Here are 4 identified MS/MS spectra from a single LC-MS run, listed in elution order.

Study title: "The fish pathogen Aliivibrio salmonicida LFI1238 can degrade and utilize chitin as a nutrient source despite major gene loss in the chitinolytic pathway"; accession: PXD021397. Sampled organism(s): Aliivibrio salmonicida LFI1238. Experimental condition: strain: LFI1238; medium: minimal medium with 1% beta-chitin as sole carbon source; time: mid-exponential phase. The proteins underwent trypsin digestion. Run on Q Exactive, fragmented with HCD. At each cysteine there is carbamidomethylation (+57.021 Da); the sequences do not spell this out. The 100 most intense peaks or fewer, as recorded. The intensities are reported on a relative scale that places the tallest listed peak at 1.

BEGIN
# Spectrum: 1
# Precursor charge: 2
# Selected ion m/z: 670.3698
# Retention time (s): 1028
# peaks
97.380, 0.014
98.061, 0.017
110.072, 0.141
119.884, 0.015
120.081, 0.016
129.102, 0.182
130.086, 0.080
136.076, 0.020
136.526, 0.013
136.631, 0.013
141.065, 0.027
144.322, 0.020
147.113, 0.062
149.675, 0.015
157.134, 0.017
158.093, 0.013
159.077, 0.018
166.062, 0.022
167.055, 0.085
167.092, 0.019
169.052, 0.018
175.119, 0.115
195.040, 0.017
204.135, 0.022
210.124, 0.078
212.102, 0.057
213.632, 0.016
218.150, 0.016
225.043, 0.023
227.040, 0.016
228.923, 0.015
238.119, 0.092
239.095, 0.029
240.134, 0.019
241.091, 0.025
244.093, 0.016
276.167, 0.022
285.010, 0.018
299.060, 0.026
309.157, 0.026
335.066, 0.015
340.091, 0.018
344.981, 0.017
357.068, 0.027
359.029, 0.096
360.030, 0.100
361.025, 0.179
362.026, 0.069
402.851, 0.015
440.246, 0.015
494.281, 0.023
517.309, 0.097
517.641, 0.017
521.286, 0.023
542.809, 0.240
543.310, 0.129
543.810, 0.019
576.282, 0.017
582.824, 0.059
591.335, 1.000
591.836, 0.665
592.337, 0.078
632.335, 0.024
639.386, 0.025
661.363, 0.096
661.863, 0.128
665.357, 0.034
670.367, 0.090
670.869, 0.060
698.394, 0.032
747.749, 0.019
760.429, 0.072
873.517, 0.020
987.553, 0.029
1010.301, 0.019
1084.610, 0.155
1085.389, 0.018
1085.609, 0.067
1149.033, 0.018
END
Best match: GTPPNLKDQLTR (99%)
Monoisotopic mass: 1338.7256 Da | Explained intensity: 66% | Cleavages seen: 9 of 11
Peaks accounted for: [(141.065, "b2-H2O+"), (158.093, "y1-NH3+"), (159.077, "b2+"), (175.119, "y1+"), (212.102, "internal PN"), (238.119, "b3-H2O+"), (244.093, "internal DQ"), (276.167, "y2+"), (309.157, "internal PPN"), (494.281, "y8++"), (517.309, "y4+"), (542.809, "y9++"), (543.310, "y9++ 13C"), (543.810, "y9++ 13C2"), (582.824, "y10-NH3++"), (591.335, "y10++"), (591.836, "y10++ 13C"), (592.337, "y10++ 13C2"), (632.335, "y5+"), (661.363, "p-H2O++"), (661.863, "p-H2O++ 13C"), (665.357, "internal PPNLKD"), (670.367, "p++"), (670.869, "p++ 13C"), (760.429, "y6+"), (873.517, "y7+"), (987.553, "y8+"), (1084.610, "y9+"), (1085.609, "y9+ 13C")]

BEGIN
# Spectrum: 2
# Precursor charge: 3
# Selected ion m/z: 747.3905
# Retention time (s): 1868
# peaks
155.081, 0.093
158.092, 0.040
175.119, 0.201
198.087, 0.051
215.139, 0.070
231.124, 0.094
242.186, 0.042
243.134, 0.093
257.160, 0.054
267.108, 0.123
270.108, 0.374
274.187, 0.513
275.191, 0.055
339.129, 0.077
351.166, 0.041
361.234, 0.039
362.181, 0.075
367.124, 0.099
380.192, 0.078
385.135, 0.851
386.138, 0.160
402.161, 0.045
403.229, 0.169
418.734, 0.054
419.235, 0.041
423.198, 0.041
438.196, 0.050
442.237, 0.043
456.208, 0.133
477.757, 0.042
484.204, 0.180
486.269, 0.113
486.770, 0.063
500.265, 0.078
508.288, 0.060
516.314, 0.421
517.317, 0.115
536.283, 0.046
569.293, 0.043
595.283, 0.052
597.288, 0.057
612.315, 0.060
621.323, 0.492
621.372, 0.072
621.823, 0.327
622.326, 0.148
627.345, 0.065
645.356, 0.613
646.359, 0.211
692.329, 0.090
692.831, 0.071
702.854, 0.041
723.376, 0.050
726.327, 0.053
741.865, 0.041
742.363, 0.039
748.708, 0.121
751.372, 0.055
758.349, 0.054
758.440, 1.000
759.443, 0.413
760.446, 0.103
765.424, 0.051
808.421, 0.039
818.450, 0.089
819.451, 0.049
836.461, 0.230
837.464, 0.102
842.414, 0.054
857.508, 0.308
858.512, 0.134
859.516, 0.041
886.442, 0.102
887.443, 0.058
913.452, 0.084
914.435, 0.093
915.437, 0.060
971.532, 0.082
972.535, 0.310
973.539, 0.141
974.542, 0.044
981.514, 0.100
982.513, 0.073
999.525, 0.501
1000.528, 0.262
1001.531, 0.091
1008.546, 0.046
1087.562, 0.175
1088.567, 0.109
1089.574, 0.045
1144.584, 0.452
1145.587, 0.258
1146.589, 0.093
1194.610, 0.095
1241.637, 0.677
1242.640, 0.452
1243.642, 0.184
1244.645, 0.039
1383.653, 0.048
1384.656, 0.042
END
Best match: IKHEIGSAYPGDDVLEIEVR (99%)
Monoisotopic mass: 2239.1485 Da | Explained intensity: 87% | Cleavages seen: 16 of 19
Peaks accounted for: [(155.081, "internal PG"), (158.092, "y1-NH3+"), (175.119, "y1+"), (215.139, "internal EI-CO"), (242.186, "b2+"), (243.134, "internal EI"), (257.160, "y2-NH3+"), (267.108, "internal HE"), (270.108, "internal PGD"), (274.187, "y2+"), (275.191, "y2+ 13C"), (361.234, "b3-H2O+"), (362.181, "internal HEI-H2O"), (380.192, "internal HEI"), (385.135, "internal PGDD"), (386.138, "internal PGDD 13C"), (403.229, "y3+"), (418.734, "b8++"), (419.235, "b8++ 13C"), (484.204, "internal PGDDV"), (500.265, "b9++"), (508.288, "b4+"), (516.314, "y4+"), (517.317, "y4+ 13C"), (597.288, "internal PGDDVL"), (612.315, "y11-H2O++"), (621.323, "y11++"), (621.372, "b5+"), (621.823, "y11++ 13C"), (622.326, "y11++ 13C2"), (627.345, "y5-H2O+"), (645.356, "y5+"), (646.359, "y5+ 13C"), (692.329, "b13++"), (692.831, "b13++ 13C"), (702.854, "y12++"), (741.865, "b14++"), (742.363, "b14++ 13C"), (758.440, "y6+"), (759.443, "y6+ 13C"), (760.446, "y6+ 13C2"), (765.424, "b7+"), (818.450, "b8-H2O+"), (819.451, "b8-H2O+ 13C"), (836.461, "b8+"), (837.464, "b8+ 13C"), (857.508, "y7+"), (858.512, "y7+ 13C"), (859.516, "y7+ 13C2"), (971.532, "a9+"), (972.535, "y8+"), (973.539, "y8+ 13C"), (974.542, "y8+ 13C2"), (981.514, "b9-H2O+"), (982.513, "b9-H2O+ 13C"), (999.525, "b9+"), (1000.528, "b9+ 13C"), (1001.531, "b9+ 13C2"), (1087.562, "y9+"), (1088.567, "y9+ 13C"), (1089.574, "y9+ 13C2"), (1144.584, "y10+"), (1145.587, "y10+ 13C"), (1146.589, "y10+ 13C2"), (1241.637, "y11+"), (1242.640, "y11+ 13C"), (1243.642, "y11+ 13C2"), (1244.645, "y11+ 13C3"), (1383.653, "b13+"), (1384.656, "b13+ 13C")]

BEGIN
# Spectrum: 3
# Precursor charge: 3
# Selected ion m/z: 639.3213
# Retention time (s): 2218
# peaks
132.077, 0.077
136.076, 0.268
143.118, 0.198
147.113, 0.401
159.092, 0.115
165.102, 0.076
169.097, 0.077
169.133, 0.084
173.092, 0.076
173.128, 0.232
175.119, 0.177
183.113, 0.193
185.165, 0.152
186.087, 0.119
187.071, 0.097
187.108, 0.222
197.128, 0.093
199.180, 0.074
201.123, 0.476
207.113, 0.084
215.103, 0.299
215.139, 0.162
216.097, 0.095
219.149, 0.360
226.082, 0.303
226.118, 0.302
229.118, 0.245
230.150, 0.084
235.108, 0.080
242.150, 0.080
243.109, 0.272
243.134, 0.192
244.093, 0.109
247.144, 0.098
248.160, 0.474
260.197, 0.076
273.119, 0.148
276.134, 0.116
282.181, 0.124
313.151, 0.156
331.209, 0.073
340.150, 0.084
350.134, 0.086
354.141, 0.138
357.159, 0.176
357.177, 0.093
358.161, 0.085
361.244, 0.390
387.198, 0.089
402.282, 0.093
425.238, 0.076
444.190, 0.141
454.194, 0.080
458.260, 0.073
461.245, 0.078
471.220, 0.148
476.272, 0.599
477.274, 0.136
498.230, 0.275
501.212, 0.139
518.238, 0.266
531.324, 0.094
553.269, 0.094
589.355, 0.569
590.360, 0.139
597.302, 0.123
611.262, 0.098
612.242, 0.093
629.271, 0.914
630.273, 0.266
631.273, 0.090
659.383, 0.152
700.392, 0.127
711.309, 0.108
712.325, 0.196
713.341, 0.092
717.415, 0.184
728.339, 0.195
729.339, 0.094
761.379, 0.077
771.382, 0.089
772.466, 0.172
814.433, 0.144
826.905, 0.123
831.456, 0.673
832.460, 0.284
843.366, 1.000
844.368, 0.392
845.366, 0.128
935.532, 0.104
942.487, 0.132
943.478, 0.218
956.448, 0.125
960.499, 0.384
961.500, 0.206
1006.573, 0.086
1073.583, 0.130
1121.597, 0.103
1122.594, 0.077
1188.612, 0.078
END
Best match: MPQSGQVDLENQLDLTK (98%)
Monoisotopic mass: 1914.9357 Da | Explained intensity: 72% | Cleavages seen: 14 of 16
Peaks accounted for: [(147.113, "y1+"), (186.087, "internal GQ"), (187.108, "internal VD-CO"), (197.128, "internal LT-H2O"), (201.123, "internal DL-CO"), (215.103, "internal VD"), (215.139, "internal LT"), (216.097, "internal QS"), (226.082, "internal EN-H2O"), (226.118, "internal PQ"), (229.118, "internal DL"), (230.150, "y2-H2O+"), (242.150, "internal QL"), (243.109, "internal NQ"), (243.134, "internal LE"), (244.093, "internal EN"), (248.160, "y2+"), (273.119, "internal QSG"), (313.151, "internal PQS"), (340.150, "internal DLE-H2O"), (357.159, "b3+"), (357.177, "internal LEN"), (358.161, "internal DLE"), (361.244, "y3+"), (444.190, "b4+"), (458.260, "y4-H2O+"), (471.220, "internal NQLD"), (476.272, "y4+"), (477.274, "y4+ 13C"), (498.230, "internal PQSGQ"), (501.212, "b5+"), (589.355, "y5+"), (590.360, "y5+ 13C"), (597.302, "internal PQSGQV"), (611.262, "b6-H2O+"), (612.242, "b6-NH3+"), (629.271, "b6+"), (630.273, "b6+ 13C"), (631.273, "b6+ 13C2"), (700.392, "y6-NH3+"), (711.309, "b7-NH3+"), (717.415, "y6+"), (728.339, "b7+"), (729.339, "b7+ 13C"), (814.433, "y7-NH3+"), (831.456, "y7+"), (832.460, "y7+ 13C"), (843.366, "b8+"), (844.368, "b8+ 13C"), (845.366, "b8+ 13C2"), (942.487, "y8-H2O+"), (943.478, "y8-NH3+"), (956.448, "b9+"), (960.499, "y8+"), (961.500, "y8+ 13C"), (1073.583, "y9+"), (1188.612, "y10+")]

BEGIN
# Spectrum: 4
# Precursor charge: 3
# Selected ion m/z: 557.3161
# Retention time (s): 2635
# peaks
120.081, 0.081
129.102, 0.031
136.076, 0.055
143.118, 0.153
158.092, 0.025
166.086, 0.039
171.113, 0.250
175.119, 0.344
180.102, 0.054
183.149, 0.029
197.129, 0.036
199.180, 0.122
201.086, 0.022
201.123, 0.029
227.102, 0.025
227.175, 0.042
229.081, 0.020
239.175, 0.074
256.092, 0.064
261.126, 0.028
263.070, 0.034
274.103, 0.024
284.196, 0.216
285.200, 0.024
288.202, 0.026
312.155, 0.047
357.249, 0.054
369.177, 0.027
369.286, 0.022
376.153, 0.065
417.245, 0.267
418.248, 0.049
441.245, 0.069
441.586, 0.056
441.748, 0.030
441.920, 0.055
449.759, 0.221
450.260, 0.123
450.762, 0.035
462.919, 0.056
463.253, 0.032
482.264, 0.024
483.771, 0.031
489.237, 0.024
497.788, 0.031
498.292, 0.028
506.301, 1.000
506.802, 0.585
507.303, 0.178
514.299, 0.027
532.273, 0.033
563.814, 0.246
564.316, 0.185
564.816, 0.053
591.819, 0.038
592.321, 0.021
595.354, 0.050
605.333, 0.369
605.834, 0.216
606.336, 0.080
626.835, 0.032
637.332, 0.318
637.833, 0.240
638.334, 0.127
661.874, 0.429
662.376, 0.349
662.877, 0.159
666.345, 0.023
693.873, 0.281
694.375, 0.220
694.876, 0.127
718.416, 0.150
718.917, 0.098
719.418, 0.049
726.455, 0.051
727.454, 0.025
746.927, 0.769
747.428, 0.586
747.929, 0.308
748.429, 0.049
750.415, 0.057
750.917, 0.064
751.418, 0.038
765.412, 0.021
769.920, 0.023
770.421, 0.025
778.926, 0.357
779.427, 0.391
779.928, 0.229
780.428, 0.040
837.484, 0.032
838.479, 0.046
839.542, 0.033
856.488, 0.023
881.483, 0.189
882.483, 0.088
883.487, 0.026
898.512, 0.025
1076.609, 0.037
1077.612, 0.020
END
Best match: IGLLM[Oxidation]DIPLRDIER (99%)
Monoisotopic mass: 1668.9233 Da | Explained intensity: 89% | Cleavages seen: 10 of 13
Peaks accounted for: [(143.118, "a2+"), (158.092, "y1-NH3+"), (171.113, "b2+"), (175.119, "y1+"), (199.180, "internal LL-CO"), (227.175, "internal LL"), (261.126, "internal LM[Oxidation]"), (263.070, "internal M[Oxidation]D"), (284.196, "b3+"), (285.200, "b3+ 13C"), (376.153, "internal LM[Oxidation]D"), (417.245, "y3+"), (418.248, "y3+ 13C"), (441.245, "y7-NH3++"), (441.748, "y7-NH3++ 13C"), (449.759, "y7++"), (450.260, "y7++ 13C"), (450.762, "y7++ 13C2"), (462.919, "y11+++"), (463.253, "y11+++ 13C"), (489.237, "internal LLM[Oxidation]D"), (497.788, "y8-NH3++"), (498.292, "y8-NH3++ 13C"), (506.301, "y8++"), (506.802, "y8++ 13C"), (507.303, "y8++ 13C2"), (532.273, "y4+"), (563.814, "y9++"), (564.316, "y9++ 13C"), (564.816, "y9++ 13C2"), (595.354, "internal PLRDI"), (605.333, "y10-CH4SO++"), (605.834, "y10-CH4SO++ 13C"), (606.336, "y10-CH4SO++ 13C2"), (637.332, "y10++"), (637.833, "y10++ 13C"), (638.334, "y10++ 13C2"), (661.874, "y11-CH4SO++"), (662.376, "y11-CH4SO++ 13C"), (662.877, "y11-CH4SO++ 13C2"), (693.873, "y11++"), (694.375, "y11++ 13C"), (694.876, "y11++ 13C2"), (718.416, "y12-CH4SO++"), (718.917, "y12-CH4SO++ 13C"), (719.418, "y12-CH4SO++ 13C2"), (746.927, "y13-CH4SO++"), (747.428, "y13-CH4SO++ 13C"), (747.929, "y13-CH4SO++ 13C2"), (748.429, "y13-CH4SO++ 13C3"), (750.415, "y12++"), (750.917, "y12++ 13C"), (751.418, "y12++ 13C2"), (769.920, "y13-H2O++"), (770.421, "y13-H2O++ 13C"), (778.926, "y13++"), (779.427, "y13++ 13C"), (779.928, "y13++ 13C2"), (780.428, "y13++ 13C3"), (881.483, "y7-NH3+"), (882.483, "y7-NH3+ 13C"), (883.487, "y7-NH3+ 13C2"), (898.512, "y7+")]